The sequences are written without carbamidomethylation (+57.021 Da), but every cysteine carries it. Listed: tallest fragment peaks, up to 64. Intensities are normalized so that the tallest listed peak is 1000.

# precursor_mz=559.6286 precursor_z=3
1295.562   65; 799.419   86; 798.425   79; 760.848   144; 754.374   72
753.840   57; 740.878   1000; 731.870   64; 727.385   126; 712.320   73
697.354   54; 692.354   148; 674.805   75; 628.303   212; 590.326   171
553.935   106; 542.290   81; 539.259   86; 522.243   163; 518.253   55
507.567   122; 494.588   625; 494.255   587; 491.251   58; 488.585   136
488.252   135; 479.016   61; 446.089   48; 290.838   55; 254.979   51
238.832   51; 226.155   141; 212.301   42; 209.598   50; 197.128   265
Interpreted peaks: y5+ (590.326), y6+ (727.385), y7+ (798.425), y11++ (628.303), y12++ (692.354), y13++ (740.878), y13+++ (494.255), b2+ (197.128), y13-H2O++ (731.870), y13+++ iso1 (494.588)
Proposed peptides:
1. PVPKEEQAAHTVSQR, very likely, 90%
Modified residues: none
Calculated mass: 1675.8642 Da
Matched intensity: 61%
Source protein: Uncharacterized protein (CTHT_0002640, G0RZE1)
Residues: 19-33
Residues whose order the peaks leave open: P1-V2, E5-A8, T11-R15

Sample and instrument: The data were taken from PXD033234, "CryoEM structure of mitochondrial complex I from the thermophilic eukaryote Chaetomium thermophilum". Organism: Thermochaetoides thermophila. Conditions of this sample: material: purified mitochondrial complex I. Peptides were produced with trypsin as the protease. Instrument used: Orbitrap Fusion Lumos. Fragmentation used: HCD.